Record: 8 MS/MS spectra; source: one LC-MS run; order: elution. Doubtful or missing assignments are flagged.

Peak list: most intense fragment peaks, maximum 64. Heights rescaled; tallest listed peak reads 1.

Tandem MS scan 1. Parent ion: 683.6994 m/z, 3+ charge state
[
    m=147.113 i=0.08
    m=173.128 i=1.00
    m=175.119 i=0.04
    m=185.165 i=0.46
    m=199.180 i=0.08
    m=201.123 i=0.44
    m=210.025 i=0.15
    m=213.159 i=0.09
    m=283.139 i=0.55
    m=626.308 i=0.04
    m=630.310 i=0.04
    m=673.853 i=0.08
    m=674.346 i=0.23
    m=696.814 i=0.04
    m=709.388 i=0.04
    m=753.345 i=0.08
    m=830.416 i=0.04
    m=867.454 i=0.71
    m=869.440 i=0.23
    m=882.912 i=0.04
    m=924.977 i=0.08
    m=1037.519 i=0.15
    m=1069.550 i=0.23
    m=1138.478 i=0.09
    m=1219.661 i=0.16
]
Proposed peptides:
1) TVIN[+0.9840]SDKAPAAIGTYSQAIK, probability 0.80
What each peak is:
a2	173.128
y8	867.454
int(VI-CO)	185.165
b2	201.123
b11	1069.550
y12	1219.661
int(VI)	213.159
y1	147.113
y18++	924.977
y6	709.388
b8	830.416

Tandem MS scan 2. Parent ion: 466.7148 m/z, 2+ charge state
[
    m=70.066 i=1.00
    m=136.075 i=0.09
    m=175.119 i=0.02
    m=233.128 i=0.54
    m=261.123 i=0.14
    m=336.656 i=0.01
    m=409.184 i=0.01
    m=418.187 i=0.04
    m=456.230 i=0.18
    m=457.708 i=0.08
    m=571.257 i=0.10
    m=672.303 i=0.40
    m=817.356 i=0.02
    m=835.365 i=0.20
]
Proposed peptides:
1) PYTDSHGR, probability 0.99
Calculated monoisotopic mass: 931.4148 Da; Specificity: one end was not made by the enzyme; Stretches of unproven order: S5-G7
What each peak is:
P immonium	70.066
a2	233.128
y6	672.303
y7	835.365
y4	456.230
b2	261.123
y5	571.257
Y immonium	136.075
p-H2O++	457.708
y7++	418.187
y1	175.119
y7-H2O	817.356
y7-H2O++	409.184
y6++	336.656

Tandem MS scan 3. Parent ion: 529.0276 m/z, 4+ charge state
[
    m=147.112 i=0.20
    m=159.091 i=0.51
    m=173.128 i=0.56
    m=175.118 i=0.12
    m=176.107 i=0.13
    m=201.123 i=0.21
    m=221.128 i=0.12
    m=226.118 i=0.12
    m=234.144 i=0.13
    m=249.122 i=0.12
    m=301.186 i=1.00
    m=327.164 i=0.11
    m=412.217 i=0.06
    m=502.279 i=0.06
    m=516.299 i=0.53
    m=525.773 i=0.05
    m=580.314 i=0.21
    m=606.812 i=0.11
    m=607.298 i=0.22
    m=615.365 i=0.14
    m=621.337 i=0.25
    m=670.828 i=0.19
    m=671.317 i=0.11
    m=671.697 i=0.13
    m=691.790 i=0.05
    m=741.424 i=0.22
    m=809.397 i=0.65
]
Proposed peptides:
1) TVLSN[+0.9840]RREVFTGMGIEFR, probability 0.45
2) TVLSNRREVFTGMGIEFR picked at isotope +1, probability 0.10
A deamidated peptide is hard to tell from a heavier isotope of the unmodified one.
What each peak is, assuming the first:
y7	809.397
a2	173.128
y5	621.337
b2	201.123
y3++	226.118
y1	175.118

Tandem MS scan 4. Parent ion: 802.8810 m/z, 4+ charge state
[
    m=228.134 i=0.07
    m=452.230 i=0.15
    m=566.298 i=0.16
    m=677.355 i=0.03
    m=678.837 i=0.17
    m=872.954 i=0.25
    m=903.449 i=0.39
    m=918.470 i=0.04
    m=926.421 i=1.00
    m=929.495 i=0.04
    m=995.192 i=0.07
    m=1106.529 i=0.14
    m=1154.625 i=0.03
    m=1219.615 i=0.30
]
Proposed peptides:
1) VREIGVYC[+57.0215]ELHPFDMDDEAIREFNPR picked at isotope +1, probability 0.60
What each peak is:
y15++	926.421
b10	1219.615
b11++	678.837
y9++	566.298
b9	1106.529

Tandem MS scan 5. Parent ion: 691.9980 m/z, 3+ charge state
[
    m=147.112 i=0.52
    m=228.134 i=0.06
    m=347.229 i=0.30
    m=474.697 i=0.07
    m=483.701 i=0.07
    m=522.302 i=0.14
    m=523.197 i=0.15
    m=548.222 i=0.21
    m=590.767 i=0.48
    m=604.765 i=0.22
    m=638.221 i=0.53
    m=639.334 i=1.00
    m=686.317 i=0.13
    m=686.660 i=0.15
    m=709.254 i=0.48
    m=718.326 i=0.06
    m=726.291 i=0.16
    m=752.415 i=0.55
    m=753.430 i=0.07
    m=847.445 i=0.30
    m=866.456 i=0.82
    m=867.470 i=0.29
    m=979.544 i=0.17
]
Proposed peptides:
1) C[+39.9949]LEHDAKEELNLYESIK, probability 0.70
What each peak is:
y5	639.334
y7	866.456
y6	752.415
b5	638.221
y1	147.112
b6	709.254
y3	347.229
b10++	604.765
b9++	548.222
y8	979.544
b4	523.197
p-NH3+++	686.317
b8-H2O++	474.697
b8++	483.701
b12++	718.326
int(LN)	228.134

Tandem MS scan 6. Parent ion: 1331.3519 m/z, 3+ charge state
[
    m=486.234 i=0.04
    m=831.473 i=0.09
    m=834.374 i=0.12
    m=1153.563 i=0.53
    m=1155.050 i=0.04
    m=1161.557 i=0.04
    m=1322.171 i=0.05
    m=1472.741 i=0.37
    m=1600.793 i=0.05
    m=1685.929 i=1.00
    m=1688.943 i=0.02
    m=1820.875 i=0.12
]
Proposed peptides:
1) VVSTNIC[+57.0215]GSDQHMVRGRTTAQVGLVLGHEITGEIVEK picked at isotope +1, probability 0.45
2) VVSTN[+0.9840]IC[+57.0215]GSDQHMVRGRTTAQVGLVLGHEITGEIVEK, probability 0.10
A deamidated peptide is hard to tell from a heavier isotope of the unmodified one.
What each peak is, assuming the first:
b15-NH3++	834.374

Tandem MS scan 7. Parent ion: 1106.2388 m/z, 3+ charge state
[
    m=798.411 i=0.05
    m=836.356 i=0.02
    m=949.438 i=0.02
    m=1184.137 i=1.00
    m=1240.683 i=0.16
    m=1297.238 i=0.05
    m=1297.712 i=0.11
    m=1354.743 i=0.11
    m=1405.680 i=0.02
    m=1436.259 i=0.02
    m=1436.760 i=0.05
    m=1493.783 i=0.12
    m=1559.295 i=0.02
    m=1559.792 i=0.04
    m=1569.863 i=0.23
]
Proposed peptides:
1) AQMNYDLIPSVIYTHPEIAWVGKTEQALK picked at isotope +1, probability 0.60
What each peak is:
y21++	1184.137
y14	1569.863
y22++	1240.683
y24++	1354.743
y25++ iso1	1436.760
y23++	1297.238
y25++	1436.259
b7	836.356
b8	949.438

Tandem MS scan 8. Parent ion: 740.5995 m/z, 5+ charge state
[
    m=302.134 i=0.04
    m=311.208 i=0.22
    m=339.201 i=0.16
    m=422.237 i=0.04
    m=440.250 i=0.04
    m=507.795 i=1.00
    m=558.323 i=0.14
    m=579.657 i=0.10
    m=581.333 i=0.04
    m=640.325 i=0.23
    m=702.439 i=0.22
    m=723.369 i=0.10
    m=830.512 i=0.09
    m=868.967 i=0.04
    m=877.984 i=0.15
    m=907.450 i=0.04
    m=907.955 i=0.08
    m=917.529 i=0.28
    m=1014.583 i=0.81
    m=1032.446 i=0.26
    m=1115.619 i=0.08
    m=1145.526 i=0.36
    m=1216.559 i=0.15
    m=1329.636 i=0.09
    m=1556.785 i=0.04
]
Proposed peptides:
1) GTVLNLSLGFSHPVDYELPAGITAETPSQTDILIK picked at isotope +2, probability 0.55
What each peak is:
y9++	507.795
y9	1014.583
y8	917.529
y6	702.439
int(LPAG)	339.201
y17++	877.984
y10++	558.323
y7	830.512
y10	1115.619
int(PAGIT)	440.250
y17-H2O++	868.967
b6-NH3	581.333
int(TAE)	302.134

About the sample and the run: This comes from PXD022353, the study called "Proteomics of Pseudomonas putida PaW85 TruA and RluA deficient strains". Derived from Pseudomonas putida KT2440. Sample conditions: strain: PaW85 (KT2440 isogenic); material: whole cells; genotype: wild type; medium: M9 glucose + casamino acids; time: mid-log phase. The proteins were cleaved with trypsin. The data come from LTQ Orbitrap XL.